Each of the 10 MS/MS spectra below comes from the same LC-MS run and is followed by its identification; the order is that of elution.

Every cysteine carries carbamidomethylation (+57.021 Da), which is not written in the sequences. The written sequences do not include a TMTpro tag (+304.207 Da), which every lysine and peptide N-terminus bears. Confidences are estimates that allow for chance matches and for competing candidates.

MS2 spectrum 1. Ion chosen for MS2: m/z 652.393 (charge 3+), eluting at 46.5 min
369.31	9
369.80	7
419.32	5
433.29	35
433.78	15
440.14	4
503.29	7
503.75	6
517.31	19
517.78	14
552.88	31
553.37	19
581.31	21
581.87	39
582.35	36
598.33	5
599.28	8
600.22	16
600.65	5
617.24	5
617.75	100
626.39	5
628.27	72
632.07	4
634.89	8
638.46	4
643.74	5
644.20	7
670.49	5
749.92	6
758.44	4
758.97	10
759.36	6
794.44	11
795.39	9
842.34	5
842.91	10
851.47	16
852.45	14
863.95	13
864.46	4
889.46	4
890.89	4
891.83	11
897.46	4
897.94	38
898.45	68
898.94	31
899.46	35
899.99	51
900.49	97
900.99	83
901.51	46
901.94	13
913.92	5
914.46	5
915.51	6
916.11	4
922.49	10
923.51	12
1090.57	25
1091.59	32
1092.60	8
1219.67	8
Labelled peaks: {"y4": 440.14, "y6 +SA": 598.33, "y8 +PV": 794.44, "y9 +G": 851.47, "y10 +A": 922.49, "y12 +PA": 1090.57, "b1++ +K": 369.31, "b2++ +Q": 433.29, "b4++ +PA": 517.31, "b5++ +A": 552.88, "b10++": 758.44, "b12++ +PA": 842.91, "y6-NH3 or b6++": 581.31}
Top hit: KQPAAGPVSAPAPR
Certainty: 0.90
Molecular formula: C75[13C]14H149N21[15N]4O23 | Source protein: Carrier domain-containing protein (KY5_2298c, A0A291Q723) | Stretches of unproven order: P3-A4, P7-V8, S9-A10, P11-A12, P13-R14

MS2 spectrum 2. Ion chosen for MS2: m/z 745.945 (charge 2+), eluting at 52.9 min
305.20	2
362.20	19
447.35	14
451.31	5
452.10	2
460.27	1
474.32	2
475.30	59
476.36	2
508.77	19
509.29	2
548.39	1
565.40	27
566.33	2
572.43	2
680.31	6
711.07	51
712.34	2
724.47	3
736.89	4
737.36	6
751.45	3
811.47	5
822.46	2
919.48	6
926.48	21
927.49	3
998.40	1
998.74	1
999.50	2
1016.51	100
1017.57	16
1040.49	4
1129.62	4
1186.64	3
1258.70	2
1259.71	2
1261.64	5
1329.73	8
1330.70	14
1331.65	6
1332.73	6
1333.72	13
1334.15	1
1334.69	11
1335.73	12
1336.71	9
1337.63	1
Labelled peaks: {"y1 +K": 451.31, "y3 +DN": 680.31, "y4 +A": 751.45, "y5 +A": 822.46, "y6 +P": 919.48, "y7 +P": 1016.51, "y7++": 508.77, "y8 +L": 1129.62, "b1 +G": 362.20, "b2 +L": 475.30, "b3 +P": 572.43, "b6 +PAA": 811.47, "b7 +D": 926.48, "b8 +N": 1040.49, "y7-NH3": 999.50, "a2": 447.35, "a5": 712.34, "y2 or y8++": 565.40, "precursor-H2O++": 736.89, "b2 isotope": 476.36, "b7 isotope": 927.49, "y7 isotope": 1017.57}
Top hit: GLPPAADNK
Certainty: 0.99
Molecular formula: C54[13C]14H113N13[15N]4O19 | Stretches of unproven order: none

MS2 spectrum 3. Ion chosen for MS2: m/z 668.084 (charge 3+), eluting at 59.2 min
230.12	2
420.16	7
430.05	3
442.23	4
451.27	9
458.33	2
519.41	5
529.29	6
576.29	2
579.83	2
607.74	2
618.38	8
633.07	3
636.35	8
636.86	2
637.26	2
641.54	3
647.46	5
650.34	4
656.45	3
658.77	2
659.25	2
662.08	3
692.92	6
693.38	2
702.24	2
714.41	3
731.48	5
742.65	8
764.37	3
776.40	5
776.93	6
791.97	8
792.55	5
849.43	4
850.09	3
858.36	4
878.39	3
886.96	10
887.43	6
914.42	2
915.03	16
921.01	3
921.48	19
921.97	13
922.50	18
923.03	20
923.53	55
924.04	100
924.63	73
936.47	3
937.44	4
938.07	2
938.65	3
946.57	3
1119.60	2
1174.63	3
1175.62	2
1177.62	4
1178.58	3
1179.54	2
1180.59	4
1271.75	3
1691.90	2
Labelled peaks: {"y1 +K": 451.27, "y6": 1271.75, "y6++": 636.35, "y7++ +I": 692.92, "y8++ +V": 742.65, "y9++ +V": 791.97, "b1 +D": 420.16, "b2 +V": 519.41, "b3 +V": 618.38, "b4 +I": 731.48, "b8": 1119.60, "b9++ +K": 776.40}
Top hit: DVVIGTTEKK
Certainty: 0.90
Molecular formula: C71[13C]21H159N15[15N]6O26 | Source protein: Calcium-binding protein (KY5_3621c, A0A291QAC4) | Stretches of unproven order: G5-E8

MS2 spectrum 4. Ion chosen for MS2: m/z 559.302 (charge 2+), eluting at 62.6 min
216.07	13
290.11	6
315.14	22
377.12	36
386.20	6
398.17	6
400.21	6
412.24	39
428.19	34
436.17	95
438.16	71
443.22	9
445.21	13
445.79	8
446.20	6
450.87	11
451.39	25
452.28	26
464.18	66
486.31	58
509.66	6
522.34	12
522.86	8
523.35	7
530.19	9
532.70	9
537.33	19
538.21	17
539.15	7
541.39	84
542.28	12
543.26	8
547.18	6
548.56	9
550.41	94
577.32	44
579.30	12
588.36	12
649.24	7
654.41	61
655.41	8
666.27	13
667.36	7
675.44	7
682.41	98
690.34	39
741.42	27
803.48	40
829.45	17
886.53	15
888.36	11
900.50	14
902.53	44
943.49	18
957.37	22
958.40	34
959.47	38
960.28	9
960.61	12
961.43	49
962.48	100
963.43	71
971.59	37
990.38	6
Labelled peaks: {"y4": 436.17, "y6 +TE": 666.27, "b1 +F": 452.28, "b3 +TE": 682.41, "b4 +F": 829.45, "b5 +G": 886.53, "b6 +G": 943.49, "y5-H2O": 547.18, "y6-NH3": 649.24, "a3": 654.41, "precursor-H2O++": 550.41, "y6 isotope": 667.36}
Top hit: FTEFGGR
Certainty: 0.99
Molecular formula: C45[13C]7H77N11[15N]2O14 | Stretches of unproven order: T2-E3

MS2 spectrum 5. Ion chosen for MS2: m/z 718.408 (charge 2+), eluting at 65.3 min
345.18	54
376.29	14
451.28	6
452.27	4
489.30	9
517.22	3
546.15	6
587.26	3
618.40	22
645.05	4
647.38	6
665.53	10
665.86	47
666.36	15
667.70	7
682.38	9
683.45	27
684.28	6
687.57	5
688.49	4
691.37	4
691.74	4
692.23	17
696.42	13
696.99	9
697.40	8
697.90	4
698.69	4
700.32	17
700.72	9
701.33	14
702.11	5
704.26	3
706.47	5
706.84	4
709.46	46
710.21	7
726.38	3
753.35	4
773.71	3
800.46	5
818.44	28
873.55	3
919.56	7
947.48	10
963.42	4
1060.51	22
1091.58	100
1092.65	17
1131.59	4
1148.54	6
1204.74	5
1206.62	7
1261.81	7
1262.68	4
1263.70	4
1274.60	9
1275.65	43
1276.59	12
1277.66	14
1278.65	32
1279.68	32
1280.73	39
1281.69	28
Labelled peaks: {"y3 +GLR": 345.18, "y5 +GD": 517.22, "y8 +TVT": 818.44, "y9 +E": 947.48, "y10 +L": 1060.51, "b1 +A": 376.29, "b2 +L": 489.30, "b6": 919.56, "b8 +GD": 1091.58, "b9 +G": 1148.54, "b10 +L": 1261.81, "y7-NH3": 700.32, "a4": 691.37, "b3 or y6": 618.40, "precursor-H2O++": 709.46, "b8 isotope": 1092.65, "b10 isotope": 1262.68}
Top hit: ALETVTGDGLR
Certainty: 0.99
Molecular formula: C55[13C]7H107N15[15N]2O21 | Source protein: Putative serine/threonine protein kinase (KY5_3665, A0A291QB31) | Stretches of unproven order: T4-T6, G7-D8

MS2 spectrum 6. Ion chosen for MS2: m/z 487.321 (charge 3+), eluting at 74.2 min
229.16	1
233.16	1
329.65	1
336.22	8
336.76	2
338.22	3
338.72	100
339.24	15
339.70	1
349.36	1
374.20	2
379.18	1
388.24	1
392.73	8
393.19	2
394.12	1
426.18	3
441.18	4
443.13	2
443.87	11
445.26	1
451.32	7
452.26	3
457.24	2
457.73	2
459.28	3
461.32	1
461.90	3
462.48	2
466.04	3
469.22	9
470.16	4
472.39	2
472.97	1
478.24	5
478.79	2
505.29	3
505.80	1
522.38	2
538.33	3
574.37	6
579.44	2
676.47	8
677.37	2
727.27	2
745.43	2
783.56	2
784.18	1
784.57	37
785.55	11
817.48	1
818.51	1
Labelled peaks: {"y1 +K": 451.32, "y4 +PGA": 676.47, "y4++": 338.72, "y6++ +PI": 443.87, "b3 +GVI": 574.37, "b4++ +P": 336.22, "b5 +I": 784.57, "b5++": 392.73, "y1 isotope": 452.26, "y4 isotope": 677.37, "b5 isotope": 785.55}
Top hit: GVIPIPGAK
Certainty: 0.99
Molecular formula: C56[13C]14H120N12[15N]4O16 | Source protein: Putative 4-hydroxy-4-methyl-2-oxoglutarate aldolase (KY5_8069c, A0A291QNE8) | Stretches of unproven order: G1-I3, P6-A8

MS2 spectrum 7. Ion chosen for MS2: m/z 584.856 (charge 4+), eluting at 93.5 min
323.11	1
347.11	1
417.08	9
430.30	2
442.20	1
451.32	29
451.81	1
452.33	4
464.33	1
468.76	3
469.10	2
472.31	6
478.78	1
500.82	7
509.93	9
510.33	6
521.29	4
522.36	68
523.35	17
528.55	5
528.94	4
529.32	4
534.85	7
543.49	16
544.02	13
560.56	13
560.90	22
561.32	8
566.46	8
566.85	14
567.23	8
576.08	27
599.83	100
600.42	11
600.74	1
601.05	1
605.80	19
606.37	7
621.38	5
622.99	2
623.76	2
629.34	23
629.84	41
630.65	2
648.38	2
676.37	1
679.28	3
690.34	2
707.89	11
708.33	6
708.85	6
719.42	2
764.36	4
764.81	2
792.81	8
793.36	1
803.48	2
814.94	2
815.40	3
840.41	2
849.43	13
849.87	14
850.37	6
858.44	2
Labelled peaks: {"y1 +K": 451.32, "y2 +A": 522.36, "y3 +V": 621.38, "b2 +RV": 560.56, "b8++": 629.84, "b10++ +VG": 707.89, "b11++ +L": 764.36, "b2-NH3": 543.49, "b13-H2O++": 849.43, "y2 isotope": 523.35}
Top hit: RVEEVLEVVGLTSVAK
Certainty: 0.99
Molecular formula: C92[13C]14H184N22[15N]4O31 | Source protein: Putative ABC transporter ATP-binding protein (KY5_0647, A0A291Q2E5) | Stretches of unproven order: R1-V2, E3-V8, V9-G10, T12-S13

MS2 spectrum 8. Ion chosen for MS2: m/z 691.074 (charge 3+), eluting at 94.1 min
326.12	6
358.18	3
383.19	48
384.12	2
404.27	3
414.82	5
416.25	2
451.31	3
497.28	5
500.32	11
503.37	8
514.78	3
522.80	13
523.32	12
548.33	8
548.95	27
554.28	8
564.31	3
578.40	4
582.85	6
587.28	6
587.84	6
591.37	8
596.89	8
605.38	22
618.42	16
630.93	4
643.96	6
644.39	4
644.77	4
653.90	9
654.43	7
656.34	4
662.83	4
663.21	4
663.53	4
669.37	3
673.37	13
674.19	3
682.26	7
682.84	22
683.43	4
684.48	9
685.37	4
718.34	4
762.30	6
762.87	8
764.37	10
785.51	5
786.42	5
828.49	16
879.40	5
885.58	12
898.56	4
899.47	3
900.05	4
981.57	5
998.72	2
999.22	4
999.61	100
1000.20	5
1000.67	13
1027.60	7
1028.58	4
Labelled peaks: {"y6": 684.48, "y7 +T": 785.51, "y8 +I": 898.56, "y9 +E": 1027.60, "b3 +GVS": 548.33, "b4 +G": 605.38, "b5 +I": 718.34, "b8++ +LNV": 522.80, "y6 isotope": 685.37, "y9 isotope": 1028.58}
Top hit: GVSGILNVEITPELAVR
Certainty: 0.90
Molecular formula: C86[13C]7H160N22[15N]2O28 | Stretches of unproven order: G1-S3, L6-V8, P12-R17

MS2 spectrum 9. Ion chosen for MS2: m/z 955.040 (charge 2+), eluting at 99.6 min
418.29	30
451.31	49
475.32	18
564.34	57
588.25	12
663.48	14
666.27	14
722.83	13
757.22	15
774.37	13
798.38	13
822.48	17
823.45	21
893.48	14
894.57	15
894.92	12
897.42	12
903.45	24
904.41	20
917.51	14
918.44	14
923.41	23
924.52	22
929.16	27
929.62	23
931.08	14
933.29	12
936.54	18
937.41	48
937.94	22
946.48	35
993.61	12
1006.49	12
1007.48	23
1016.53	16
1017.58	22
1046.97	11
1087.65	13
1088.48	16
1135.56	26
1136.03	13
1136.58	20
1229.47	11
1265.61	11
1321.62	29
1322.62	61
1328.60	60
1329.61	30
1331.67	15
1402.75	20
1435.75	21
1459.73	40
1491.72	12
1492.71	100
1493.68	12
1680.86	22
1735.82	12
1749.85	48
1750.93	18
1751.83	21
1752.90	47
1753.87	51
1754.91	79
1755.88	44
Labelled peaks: {"y8": 822.48, "y9 +A": 893.48, "y10 +L": 1006.49, "y11 +E": 1135.56, "y13 +GE": 1321.62, "y15 +GL": 1491.72, "b1 +L": 418.29, "b2 +G": 475.32, "b3 +L": 588.25, "b5 +GE": 774.37, "b6 +E": 903.45, "b7 +L": 1016.53, "b8 +A": 1087.65, "precursor-H2O++": 946.48}
Top hit: LGLGEELATAAAYAVR
Certainty: 0.90
Molecular formula: C79[13C]7H142N20[15N]2O26 | Source protein: Ribokinase (rbsK, A0A291QIF6) | Stretches of unproven order: G4-E5, T9-R16

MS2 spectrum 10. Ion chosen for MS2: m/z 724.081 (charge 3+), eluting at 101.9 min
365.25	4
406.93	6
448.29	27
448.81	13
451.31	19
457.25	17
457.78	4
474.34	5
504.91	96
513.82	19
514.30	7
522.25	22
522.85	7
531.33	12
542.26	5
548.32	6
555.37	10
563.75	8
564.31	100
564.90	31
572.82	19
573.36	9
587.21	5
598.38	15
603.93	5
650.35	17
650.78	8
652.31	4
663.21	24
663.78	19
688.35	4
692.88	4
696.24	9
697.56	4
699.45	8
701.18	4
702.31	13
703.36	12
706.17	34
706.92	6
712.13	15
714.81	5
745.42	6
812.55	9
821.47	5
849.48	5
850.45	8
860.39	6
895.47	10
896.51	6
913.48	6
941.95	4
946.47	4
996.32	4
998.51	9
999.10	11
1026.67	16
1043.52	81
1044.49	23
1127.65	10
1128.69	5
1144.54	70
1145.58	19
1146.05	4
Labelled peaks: {"y4": 474.34, "y6 +LD": 702.31, "y8 +DE": 946.47, "y9 +P": 1043.52, "y9++": 522.25, "y10 +T": 1144.54, "y10++": 572.82, "b2 +LL": 531.33, "b4 +PA": 699.45, "b5 +L": 812.55, "b7 +TI": 1026.67, "b8 +T": 1127.65, "b8++": 564.31, "b16++": 998.51, "b8-H2O++": 555.37, "b9-H2O++": 603.93, "y4-NH3 or b6++": 457.25, "y9 isotope": 1044.49, "b8 isotope": 1128.69, "y10 isotope": 1145.58}
Top hit: LLPALTITPDELDEGLR
Certainty: 0.99
Molecular formula: C91[13C]7H165N21[15N]2O31 | Source protein: Diaminobutyrate--2-oxoglutarate transaminase (KY5_1778, A0A291Q5L6) | Stretches of unproven order: L1-L2, P3-A4, T6-I7, D10-E11, L12-D13, E14-L16

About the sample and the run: The sample material stems from Streptomyces formicae. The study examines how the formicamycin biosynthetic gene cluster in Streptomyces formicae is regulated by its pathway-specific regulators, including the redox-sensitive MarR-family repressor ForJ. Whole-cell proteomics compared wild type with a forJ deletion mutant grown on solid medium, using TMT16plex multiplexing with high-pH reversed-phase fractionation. Sample conditions: material: whole-cell biomass; medium: SFM agar; time: 5 days growth. Digestion was done with trypsin. These are CID spectra acquired on Orbitrap Eclipse. MS2 resolution: low (0.5 m/z tolerance).